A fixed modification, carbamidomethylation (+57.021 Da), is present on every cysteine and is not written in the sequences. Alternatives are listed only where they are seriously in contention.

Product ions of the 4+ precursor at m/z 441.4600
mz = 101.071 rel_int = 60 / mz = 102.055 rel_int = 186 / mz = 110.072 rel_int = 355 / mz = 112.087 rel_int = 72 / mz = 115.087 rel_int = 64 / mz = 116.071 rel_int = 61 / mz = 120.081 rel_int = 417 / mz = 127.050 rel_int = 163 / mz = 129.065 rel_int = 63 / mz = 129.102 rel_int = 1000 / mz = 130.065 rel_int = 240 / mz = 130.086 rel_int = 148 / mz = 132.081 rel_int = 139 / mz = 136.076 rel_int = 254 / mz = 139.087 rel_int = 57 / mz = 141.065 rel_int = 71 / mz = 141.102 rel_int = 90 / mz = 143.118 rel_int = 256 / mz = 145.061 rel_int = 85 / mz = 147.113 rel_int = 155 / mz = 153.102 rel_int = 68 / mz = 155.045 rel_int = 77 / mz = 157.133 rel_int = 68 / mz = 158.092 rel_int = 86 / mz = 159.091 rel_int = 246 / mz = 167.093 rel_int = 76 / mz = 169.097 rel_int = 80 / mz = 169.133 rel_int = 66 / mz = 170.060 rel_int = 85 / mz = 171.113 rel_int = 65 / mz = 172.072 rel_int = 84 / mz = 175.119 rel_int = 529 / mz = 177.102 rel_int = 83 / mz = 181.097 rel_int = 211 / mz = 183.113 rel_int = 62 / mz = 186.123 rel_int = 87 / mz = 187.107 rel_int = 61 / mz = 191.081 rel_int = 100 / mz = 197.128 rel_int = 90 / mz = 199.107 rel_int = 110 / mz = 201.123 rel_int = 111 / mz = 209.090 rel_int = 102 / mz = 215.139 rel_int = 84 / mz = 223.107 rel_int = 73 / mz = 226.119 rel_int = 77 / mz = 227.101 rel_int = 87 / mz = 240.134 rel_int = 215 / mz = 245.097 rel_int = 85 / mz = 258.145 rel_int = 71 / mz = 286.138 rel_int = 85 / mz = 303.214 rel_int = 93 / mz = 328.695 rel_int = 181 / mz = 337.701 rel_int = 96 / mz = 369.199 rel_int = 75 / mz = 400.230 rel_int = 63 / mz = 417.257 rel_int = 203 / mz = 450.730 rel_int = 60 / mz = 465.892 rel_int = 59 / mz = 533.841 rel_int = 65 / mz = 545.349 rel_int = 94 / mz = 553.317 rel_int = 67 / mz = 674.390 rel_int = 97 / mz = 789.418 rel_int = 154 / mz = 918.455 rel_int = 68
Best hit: DGIEPM(ox)WEDEKNKR
Reliability: highly likely, 90%
Chemical formula: C74H115N21O27S
Theoretical neutral mass: 1761.7992 Da
Mass error: +6.6 ppm
Intensity explained: 29%
Backbone bonds with an ion: 8 of 13
Protein: Eukaryotic translation initiation factor 4E (EIF4E, P06730)
Protein's organism: Homo sapiens
Observed mass: 1761.811 Da
Ion assignments: 175.119 is y1, 303.214 is y2, 417.257 is y3, 545.349 is y4, 674.390 is y5, 337.701 is y5++, 789.418 is y6, 918.455 is y7, 286.138 is b3, 158.092 is y1-NH3, 400.230 is y3-NH3, 328.695 is y5-H2O++, 450.730 is y7-H2O++, 155.045 is b2-H2O, 145.061 is a2, 258.145 is a3, 102.055 is E immonium, 112.087 is R-NH3 immonium, 159.091 is W immonium

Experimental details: Biological source: Homo sapiens. Conditions of this sample: strain: HUVEC (primary human umbilical vein endothelial cells); material: endothelial cells; extract: cytoplasmic protein fraction; treatment: untreated control; method: Q Exactive, data-dependent acquisition, label-free. Enzyme used for proteolysis: trypsin. Fragmentation method: HCD.